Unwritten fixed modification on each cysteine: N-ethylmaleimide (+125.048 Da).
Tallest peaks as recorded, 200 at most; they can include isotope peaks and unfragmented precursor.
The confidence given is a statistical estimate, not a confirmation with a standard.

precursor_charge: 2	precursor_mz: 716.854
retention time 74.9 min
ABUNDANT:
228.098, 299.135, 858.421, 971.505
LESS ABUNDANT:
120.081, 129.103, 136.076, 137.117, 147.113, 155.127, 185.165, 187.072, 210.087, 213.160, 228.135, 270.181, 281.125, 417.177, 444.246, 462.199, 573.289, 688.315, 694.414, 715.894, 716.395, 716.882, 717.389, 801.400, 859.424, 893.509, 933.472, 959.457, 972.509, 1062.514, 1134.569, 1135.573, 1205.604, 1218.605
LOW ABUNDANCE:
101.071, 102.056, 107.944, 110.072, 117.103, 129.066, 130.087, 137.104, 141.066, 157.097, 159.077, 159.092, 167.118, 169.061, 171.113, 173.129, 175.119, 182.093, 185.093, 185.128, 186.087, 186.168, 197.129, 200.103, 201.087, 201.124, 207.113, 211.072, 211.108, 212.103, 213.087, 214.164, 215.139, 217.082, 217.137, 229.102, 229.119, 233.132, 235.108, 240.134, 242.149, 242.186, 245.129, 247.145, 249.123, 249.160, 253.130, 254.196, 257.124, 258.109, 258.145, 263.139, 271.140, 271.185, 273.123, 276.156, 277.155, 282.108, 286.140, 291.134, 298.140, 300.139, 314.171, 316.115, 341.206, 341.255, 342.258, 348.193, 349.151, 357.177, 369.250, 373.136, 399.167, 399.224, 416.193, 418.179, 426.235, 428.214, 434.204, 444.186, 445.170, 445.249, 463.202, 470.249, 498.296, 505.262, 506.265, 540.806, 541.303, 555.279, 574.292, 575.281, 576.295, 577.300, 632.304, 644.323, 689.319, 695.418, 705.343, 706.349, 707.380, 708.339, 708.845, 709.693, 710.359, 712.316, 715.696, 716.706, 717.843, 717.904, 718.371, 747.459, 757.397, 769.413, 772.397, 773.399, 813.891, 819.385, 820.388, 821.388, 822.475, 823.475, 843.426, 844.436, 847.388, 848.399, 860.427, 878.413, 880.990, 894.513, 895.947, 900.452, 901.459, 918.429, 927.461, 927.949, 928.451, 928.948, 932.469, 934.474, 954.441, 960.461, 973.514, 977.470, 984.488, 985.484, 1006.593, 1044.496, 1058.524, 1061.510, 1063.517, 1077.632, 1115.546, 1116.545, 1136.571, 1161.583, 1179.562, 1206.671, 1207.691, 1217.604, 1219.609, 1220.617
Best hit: (ac)-ANAYIGIDEPAEK
Confidence: toss-up
Neutral mass: 1431.693 Da
Annotation: y8 at 858.421; b3 at 299.135; y9 at 971.505; b2 at 228.098; y4 at 444.246; y8 M+1 at 859.424; b4 at 462.199; y1-18 at 129.103; imm Y at 136.076; y9 M+1 at 972.509; y10 at 1134.569; b3-18 at 281.125; y6 at 688.315; y5 at 573.289; y11 at 1205.604; y1 at 147.113; y10 M+1 at 1135.573; b2-18 at 210.087; y7 at 801.400; a4 at 434.204; b3 M+1 at 300.139; y8 M+2 at 860.427; b4-17 at 445.170; int. NA at 186.087; b4-18 at 444.186; int. ID-28 at 201.124; b4 M+1 at 463.202; y4 M+1 at 445.249; imm E at 102.056; int. YI-28 at 249.160; y9 M+2 at 973.514; y5-18 at 555.279; int. NAY at 349.151; b3-17 at 282.108; int. AE at 201.087; b5 at 575.281; y6 M+1 at 689.319; y2 at 276.156; y2-18 at 258.145; a3 at 271.140; int. GID at 286.140; y1-17 at 130.087; int. IGID at 399.224; int. EPA at 298.140; int. AY at 235.108; y5 M+1 at 574.292; b2-17 at 211.072; y10 M+2 at 1136.571; int. AYI at 348.193; int. ID at 229.119; prec-17^2 M+1 at 708.845; int. AY-28 at 207.113; prec-17^2 at 708.339; a2 at 200.103; b2 M+1 at 229.102; int. IG at 171.113; y4-18 at 426.235; int. YI at 277.155; b6 at 632.304

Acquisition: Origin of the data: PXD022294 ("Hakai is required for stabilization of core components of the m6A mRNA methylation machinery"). Organism of origin: Drosophila melanogaster. The sample: strain: S2R+; material: cells; silac mix: Hakai knockdown (heavy) vs lacZ control knockdown (light), forward. Proteins were proteolysed with trypsin. The instrument was Q Exactive Plus, and the fragmentation method was HCD.